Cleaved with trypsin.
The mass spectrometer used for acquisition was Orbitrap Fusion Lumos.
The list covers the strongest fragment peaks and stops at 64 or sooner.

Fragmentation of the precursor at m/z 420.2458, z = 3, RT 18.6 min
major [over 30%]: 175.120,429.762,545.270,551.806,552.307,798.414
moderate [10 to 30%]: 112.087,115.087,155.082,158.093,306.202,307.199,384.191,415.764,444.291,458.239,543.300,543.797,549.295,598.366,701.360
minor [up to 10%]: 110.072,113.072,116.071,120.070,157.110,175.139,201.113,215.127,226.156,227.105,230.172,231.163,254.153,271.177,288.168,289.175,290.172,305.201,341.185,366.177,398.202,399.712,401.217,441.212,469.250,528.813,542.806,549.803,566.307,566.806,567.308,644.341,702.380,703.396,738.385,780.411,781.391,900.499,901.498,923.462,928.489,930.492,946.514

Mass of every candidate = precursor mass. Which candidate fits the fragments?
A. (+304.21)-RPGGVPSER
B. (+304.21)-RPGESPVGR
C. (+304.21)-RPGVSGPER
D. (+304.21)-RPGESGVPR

(+304.21)-RPGVSGPER, choice C.

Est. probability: 0.99
Peak labels: {"112.087": "R-NH3 immonium", "155.082": "int(PG)", "157.110": "y1-H2O", "158.093": "y1-NH3", "175.120": "y1", "201.113": "y3(2+)", "227.105": "int(PE)", "231.163": "b1(2+)", "254.153": "int(PGV)", "271.177": "b2-NH3(2+)", "341.185": "int(PGVS)", "384.191": "y3-NH3", "399.712": "y8(2+)", "401.217": "y3", "429.762": "b6(2+)", "441.212": "y4-NH3", "458.239": "y4", "542.806": "b8(2+)", "545.270": "y5", "598.366": "b3-NH3", "644.341": "y6", "701.360": "y7", "780.411": "y8-H2O", "781.391": "y8-NH3", "798.414": "y8"}